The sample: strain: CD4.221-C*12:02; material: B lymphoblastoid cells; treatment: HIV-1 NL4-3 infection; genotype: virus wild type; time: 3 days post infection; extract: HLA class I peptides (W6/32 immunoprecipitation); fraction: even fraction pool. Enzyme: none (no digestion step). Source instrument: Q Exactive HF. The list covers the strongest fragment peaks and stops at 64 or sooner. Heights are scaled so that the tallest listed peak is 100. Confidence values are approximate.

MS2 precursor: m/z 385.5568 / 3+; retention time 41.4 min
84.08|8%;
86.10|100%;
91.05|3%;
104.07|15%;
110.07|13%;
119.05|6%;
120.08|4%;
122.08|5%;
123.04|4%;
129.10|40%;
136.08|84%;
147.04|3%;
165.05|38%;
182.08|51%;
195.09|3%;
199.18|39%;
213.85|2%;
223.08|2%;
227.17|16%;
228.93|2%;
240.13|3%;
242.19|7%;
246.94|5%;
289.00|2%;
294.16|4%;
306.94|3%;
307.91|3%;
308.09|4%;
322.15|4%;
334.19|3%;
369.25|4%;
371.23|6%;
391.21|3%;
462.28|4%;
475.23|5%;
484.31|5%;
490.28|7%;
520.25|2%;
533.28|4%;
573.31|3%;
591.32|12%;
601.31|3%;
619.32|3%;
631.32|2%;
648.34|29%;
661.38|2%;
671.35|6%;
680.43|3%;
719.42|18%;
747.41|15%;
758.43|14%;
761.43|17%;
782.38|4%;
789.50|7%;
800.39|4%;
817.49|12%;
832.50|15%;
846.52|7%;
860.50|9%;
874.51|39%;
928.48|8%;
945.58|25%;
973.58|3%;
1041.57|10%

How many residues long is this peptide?
10 residues.

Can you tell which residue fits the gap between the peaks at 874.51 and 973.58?
The observed gap, 99.07, agrees with the residue mass of valine (V), 99.07.

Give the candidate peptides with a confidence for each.
ILKEPVHGVY
Chance of being right: 99%
Competing matches: none in contention

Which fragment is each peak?
immonium L/I at 86.10, immonium Y at 136.08, y1 at 182.08, a2 at 199.18, b8 at 874.51, a9 at 945.58, b2 at 227.17, immonium H at 110.07, b7 at 817.49, y9 at 1041.57, immonium K-17 at 84.08, y8 at 928.48, internal-LK at 242.19, a7 at 789.50, a8 at 846.52, internal-PVHGV at 490.28, y6 at 671.35, internal-LKE at 371.23, y4 at 475.23, b4 at 484.31, y7-18 at 782.38, y7 at 800.39, internal-VHG at 294.16, internal-HG at 195.09, internal-PVHG at 391.21, b6 at 680.43, internal-PVH at 334.19, b9 at 973.58

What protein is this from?
Protease and reverse transcriptase (pol, V6BSL7, HIV-1 M:C), residues 469 to 478 (other genes whose proteins hold it: 7).

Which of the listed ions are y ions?
y1, y4, y6, y7, y8 and y9.